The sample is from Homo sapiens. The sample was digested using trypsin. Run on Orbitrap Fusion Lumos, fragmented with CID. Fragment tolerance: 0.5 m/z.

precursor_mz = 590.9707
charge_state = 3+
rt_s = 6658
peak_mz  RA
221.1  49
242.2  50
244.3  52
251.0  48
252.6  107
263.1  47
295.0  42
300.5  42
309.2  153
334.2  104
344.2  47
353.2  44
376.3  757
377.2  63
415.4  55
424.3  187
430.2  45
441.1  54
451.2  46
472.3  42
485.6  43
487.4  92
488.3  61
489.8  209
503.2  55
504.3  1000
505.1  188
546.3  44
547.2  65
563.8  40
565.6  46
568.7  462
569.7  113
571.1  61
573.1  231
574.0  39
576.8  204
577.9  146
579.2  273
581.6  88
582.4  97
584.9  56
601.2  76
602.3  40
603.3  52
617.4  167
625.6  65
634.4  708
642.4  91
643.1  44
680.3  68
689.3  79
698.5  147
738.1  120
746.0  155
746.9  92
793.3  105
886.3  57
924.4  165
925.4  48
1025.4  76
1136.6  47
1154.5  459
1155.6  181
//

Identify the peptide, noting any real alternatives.
FMATNDLMTELQK[TMT6plex] (99%)

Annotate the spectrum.
504.3 y2, 376.3 y1, 634.4 b11²⁺, 568.7 b10-H2O²⁺, 1154.5 b10, 489.8 y6²⁺, 505.1 y2 13C, 424.3 y5²⁺, 1155.6 b10 13C, 617.4 y3, 924.4 b8, 309.2 y3²⁺, 698.5 b12²⁺, 738.1 y11-H2O²⁺, 252.6 y2²⁺, 793.3 b7, 487.4 y2-NH3, 689.3 b12-H2O²⁺, 1025.4 b9, 680.3 b6, 547.2 b5-H2O, 377.2 y1 13C, 251.0 a2, 925.4 b8 13C, 451.2 b4, 546.3 y7²⁺

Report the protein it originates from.
Cullin-associated NEDD8-dissociated protein 1 (CAND1, Q86VP6), residues 24 to 36.

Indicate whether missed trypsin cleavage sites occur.
It has none.

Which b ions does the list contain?
b4, b6, b7, b8, b9, b10, b11 and b12.